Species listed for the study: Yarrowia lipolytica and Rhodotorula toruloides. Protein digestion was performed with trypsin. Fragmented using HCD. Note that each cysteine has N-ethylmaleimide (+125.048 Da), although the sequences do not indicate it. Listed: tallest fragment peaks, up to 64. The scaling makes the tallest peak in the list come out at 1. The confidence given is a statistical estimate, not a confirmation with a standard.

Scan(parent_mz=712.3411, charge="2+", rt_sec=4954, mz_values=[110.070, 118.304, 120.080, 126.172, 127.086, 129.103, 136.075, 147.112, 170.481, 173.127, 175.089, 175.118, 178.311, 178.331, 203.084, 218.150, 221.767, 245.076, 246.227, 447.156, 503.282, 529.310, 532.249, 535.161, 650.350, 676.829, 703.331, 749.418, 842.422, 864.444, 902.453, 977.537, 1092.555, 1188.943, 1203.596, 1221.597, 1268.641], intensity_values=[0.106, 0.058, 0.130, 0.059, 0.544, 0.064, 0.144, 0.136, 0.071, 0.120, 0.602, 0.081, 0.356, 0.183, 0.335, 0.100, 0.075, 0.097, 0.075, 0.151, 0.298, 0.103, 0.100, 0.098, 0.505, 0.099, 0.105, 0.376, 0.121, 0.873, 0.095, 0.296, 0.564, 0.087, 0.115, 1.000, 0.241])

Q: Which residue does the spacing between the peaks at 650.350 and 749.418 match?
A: The gap equals 99.068 and corresponds to valine (V), which has a residue mass of 99.068.

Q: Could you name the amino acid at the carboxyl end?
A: That is lysine (K).

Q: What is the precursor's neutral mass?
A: Multiplying (m/z − 1.00728) by 2 gives a neutral mass of 1422.668 Da.

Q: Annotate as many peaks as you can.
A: 147.112 = y1, 218.150 = y2, 503.282 = y5, 650.350 = y6, 749.418 = y7, 864.444 = y8, 977.537 = y9, 1092.555 = y10, 1221.597 = y11, 676.829 = y12^2+, 203.084 = b2, 447.156 = b4, 129.103 = y1-18, 1203.596 = y11-18, 175.089 = a2, 703.331 = precursor-18^2+, 245.076 = internal ED, 120.080 = immonium F

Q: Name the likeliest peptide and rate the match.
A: AMEDLDVFGDLAK, near certain

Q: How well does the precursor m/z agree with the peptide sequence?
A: The calculated value is m/z 712.3423, and the resulting error is -1.7 ppm.

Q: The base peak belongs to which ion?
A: The identity of the m/z 1221.597 peak is y11: the last 11 residues (EDLDVFGDLAK), charge 1+.

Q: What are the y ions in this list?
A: y1, y2, y5, y6, y7, y8, y9, y10, y11 and y12.

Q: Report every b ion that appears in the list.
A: b2 and b4.